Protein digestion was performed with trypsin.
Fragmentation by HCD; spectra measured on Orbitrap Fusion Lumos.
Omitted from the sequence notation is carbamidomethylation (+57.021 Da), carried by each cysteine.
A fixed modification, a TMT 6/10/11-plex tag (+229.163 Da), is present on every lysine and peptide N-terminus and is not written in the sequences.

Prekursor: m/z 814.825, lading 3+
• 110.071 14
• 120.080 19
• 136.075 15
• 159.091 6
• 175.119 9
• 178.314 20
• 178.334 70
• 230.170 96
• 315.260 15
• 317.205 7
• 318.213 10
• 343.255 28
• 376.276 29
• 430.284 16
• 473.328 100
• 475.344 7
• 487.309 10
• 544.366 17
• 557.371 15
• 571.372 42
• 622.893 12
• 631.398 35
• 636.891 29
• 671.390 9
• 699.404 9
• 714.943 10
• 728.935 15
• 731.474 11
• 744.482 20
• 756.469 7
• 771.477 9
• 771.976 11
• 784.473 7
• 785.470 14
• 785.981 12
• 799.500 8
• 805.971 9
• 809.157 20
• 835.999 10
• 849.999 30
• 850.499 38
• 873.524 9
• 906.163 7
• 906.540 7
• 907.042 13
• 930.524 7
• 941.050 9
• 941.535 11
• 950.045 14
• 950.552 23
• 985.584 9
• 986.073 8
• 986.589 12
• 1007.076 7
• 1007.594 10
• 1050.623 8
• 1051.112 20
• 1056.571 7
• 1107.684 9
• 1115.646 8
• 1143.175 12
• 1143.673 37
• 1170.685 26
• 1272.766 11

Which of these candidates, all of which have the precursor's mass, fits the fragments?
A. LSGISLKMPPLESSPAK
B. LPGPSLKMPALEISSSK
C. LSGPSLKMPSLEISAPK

Candidate C: LSGPSLKMPSLEISAPK. Per candidate, the matched b and y ions number 10 for A, 3 for B and 23 for C.

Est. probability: 99%
Fragment matches: y1 +K 376.276 | y2 +P 473.328 | y3 +A 544.366 | y4 +S 631.398 | y5 +I 744.482 | y6 +E 873.524 | y9 +PSL 1170.685 | y15^2 1007.076 | y16^2 +S 1050.623 | b1 +L 343.255 | b2 +S 430.284 | b3 +G 487.309 | b5 +PS 671.390 | b6 +L 784.473 | b7^2 +K 571.372 | b8 +M 1272.766 | b8^2 636.891 | b10^2 +PS 728.935 | b11^2 +L 785.470 | b12^2 +E 849.999 | b13^2 +I 906.540 | b14^2 +S 950.045 | b15^2 +A 985.584 | b14-H2O^2 941.050 | b14-NH3^2 941.535 | a1 315.260 | prec-NH3^3 809.157 | tag ion 230.170 | b12^2 iso1 850.499 | b13^2 iso1 907.042 | b14^2 iso1 950.552